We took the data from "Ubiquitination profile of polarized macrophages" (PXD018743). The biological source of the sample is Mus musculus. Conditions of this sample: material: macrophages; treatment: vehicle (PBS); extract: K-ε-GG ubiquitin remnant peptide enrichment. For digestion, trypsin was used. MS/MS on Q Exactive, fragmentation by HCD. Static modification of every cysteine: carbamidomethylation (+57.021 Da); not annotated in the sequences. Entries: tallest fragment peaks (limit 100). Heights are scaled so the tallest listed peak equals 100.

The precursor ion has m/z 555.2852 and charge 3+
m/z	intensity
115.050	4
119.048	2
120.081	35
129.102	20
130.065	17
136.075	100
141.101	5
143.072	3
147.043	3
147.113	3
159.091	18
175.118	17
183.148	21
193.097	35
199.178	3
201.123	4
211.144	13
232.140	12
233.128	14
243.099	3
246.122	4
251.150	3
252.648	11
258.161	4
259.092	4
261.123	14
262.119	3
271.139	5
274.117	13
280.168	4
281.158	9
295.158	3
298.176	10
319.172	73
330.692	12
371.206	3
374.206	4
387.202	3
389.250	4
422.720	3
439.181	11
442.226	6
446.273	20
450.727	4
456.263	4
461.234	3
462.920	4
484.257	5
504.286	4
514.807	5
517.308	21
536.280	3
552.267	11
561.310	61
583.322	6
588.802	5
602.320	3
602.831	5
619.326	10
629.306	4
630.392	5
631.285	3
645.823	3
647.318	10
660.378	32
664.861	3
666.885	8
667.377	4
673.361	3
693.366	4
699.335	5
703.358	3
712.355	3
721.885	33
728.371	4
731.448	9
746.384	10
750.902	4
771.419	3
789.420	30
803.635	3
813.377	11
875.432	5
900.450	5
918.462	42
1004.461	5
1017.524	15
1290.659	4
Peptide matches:
1. YPLSWVEEVK(+114.04)SGR [0.99]
Monoisotopic mass: 1662.8366 Da
Mass error: -1.7 ppm
Share of listed intensity explained: 62%
Protein match: Molybdenum cofactor sulfurase (Mocos, Q14CH1)
Location: 211-223
Stretches of unproven order: Y1-P2
Fragment assignments:
175.118	y1 +R
232.140	y2 +G
319.172	y3 +S
561.310	y4 +K(+114.04)
281.158	y4 2+
660.378	y5 +V
330.692	y5 2+
789.420	y6 +E
918.462	y7 +E
1017.524	y8 +V
645.823	y10 2+ +SW
261.123	b2 +YP
374.206	b3 +L
461.234	b4 +S
647.318	b5 +W
746.384	b6 +V
875.432	b7 +E
1004.461	b8 +E
900.450	y7-H2O
450.727	y7-H2O 2+
693.366	y11-H2O 2+
629.306	b5-H2O
728.371	b6-H2O
233.128	a2
619.326	a5
183.148	PL-CO internal
201.123	LS internal
211.144	PL internal
246.122	SW-CO internal
259.092	EE internal
274.117	SW internal
280.168	PLS-H2O internal
298.176	PLS internal
387.202	LSW internal
484.257	PLSW internal
583.322	PLSWV internal
136.075	imm(Y)
159.091	imm(W)